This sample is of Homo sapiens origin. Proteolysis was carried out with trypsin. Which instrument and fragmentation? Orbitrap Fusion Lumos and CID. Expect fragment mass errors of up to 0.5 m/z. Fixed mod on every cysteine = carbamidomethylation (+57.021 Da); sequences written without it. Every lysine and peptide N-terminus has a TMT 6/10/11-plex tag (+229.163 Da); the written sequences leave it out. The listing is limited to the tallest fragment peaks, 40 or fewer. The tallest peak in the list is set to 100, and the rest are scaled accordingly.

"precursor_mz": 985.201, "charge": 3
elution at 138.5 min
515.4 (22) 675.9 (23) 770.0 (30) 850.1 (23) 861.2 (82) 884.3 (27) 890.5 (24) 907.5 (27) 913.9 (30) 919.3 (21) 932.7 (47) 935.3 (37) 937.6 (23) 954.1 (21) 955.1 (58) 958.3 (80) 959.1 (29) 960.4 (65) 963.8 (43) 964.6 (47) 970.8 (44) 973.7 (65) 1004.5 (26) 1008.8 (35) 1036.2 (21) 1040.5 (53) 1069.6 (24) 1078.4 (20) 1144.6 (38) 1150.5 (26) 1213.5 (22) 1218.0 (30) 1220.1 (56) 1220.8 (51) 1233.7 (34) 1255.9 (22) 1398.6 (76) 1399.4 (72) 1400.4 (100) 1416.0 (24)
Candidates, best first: not identified